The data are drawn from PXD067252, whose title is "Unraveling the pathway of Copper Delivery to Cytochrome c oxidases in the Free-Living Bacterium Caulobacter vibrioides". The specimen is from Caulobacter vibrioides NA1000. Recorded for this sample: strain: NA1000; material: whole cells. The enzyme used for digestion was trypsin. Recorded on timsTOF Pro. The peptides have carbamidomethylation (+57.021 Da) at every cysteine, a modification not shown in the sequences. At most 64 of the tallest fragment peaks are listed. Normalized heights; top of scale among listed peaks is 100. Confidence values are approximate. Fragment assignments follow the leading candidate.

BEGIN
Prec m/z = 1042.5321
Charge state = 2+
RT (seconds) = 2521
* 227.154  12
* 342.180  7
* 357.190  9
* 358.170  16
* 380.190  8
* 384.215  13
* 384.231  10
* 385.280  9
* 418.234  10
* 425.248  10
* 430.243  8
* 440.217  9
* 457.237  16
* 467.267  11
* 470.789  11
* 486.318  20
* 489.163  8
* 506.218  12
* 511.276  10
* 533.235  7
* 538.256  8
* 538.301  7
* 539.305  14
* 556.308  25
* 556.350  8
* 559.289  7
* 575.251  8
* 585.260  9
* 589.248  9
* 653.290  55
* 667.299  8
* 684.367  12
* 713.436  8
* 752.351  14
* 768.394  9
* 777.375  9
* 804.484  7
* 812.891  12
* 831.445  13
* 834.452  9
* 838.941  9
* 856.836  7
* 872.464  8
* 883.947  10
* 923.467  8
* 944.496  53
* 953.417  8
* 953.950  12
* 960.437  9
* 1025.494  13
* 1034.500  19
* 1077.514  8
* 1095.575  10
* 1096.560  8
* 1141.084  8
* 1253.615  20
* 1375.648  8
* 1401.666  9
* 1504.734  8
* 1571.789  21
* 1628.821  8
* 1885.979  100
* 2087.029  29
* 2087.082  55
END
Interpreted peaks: 653.290: y5, 752.351: y6, 1253.615: y11, 358.170: b4, 457.237: b5, 556.308: b6, 684.367: b7, 831.445: b8, 440.217: b5-NH3, 538.301: b6-H2O
Proposed peptides:
1. ATGQVVQFPGYLAVYEEGR - 0.90
Modified residues: none
Matched intensity: 20%
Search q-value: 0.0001
Species: Caulobacter vibrioides